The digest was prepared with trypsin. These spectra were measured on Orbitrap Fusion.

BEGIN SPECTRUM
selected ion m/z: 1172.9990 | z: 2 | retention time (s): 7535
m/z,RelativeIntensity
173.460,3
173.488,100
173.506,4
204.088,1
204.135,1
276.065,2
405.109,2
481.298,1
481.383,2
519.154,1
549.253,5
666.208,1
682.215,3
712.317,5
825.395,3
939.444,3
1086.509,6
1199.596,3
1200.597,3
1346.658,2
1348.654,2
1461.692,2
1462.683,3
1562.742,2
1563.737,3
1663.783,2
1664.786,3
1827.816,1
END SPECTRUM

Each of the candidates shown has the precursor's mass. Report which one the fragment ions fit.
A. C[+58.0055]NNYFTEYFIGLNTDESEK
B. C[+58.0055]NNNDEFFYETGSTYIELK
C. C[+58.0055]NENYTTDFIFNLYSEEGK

C
How many b and y ions match? 1 for A, 1 for B and 15 for C.

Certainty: near certain, 99%
Annotated peaks: y2 at 204.135 | b2 at 276.065 | b3 at 405.109 | b4 at 519.154 | y5 at 549.253 | b5 at 682.215 | y6 at 712.317 | y7 at 825.395 | y8 at 939.444 | y9 at 1086.509 | y10 at 1199.596 | y10 M+1 at 1200.597 | y11 at 1346.658 | y12 at 1461.692 | y12 M+1 at 1462.683 | y13 at 1562.742 | y13 M+1 at 1563.737 | y14 at 1663.783